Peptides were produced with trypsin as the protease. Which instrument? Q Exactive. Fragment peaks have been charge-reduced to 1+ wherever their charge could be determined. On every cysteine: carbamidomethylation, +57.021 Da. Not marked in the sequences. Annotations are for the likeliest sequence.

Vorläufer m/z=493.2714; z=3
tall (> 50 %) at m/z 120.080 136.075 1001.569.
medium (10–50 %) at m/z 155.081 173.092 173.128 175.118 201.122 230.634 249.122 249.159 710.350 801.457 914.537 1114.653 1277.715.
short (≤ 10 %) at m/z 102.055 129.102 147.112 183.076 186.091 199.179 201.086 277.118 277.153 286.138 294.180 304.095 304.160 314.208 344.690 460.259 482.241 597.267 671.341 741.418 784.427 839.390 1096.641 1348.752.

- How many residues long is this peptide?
  12 residues.

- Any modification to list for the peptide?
  Negative.

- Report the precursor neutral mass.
  (m/z − 1.00728) × 3 = 1476.792 Da.

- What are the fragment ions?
  1001.569 is y8; 136.075 is imm. Y; 1114.653 is y9; 1277.715 is y10; 173.128 is int. LS-CO; 914.537 is y7; 230.634 is y3 2+; 175.118 is y1; 173.092 is a2; 249.159 is int. YL-CO; 801.457 is y6; 201.122 is int. LS; 784.427 is y6-NH3; 183.076 is b2-H2O; 671.341 is y5-NH3; 460.259 is y3; 102.055 is a1; 1096.641 is y9-H2O; 201.086 is b2; 314.208 is int. LSI; 304.160 is y2; 1348.752 is y11; 344.690 is y5 2+; 277.153 is int. YL

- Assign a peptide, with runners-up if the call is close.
  EAYLSILLDRER
Estimated confidence: confident, 99%
Close rivals: none close

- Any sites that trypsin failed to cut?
  Yes, 1: after R10.

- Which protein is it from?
  Succinate--CoA ligase [ADP-forming] subunit beta, mitochondrial (DASC09_016000, A0AAV5QIG4, Saccharomycopsis crataegensis), residues 138 to 149.

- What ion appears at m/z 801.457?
  Peak m/z 801.457 -> y6: the last 6 residues (LLDRER), charge 1+.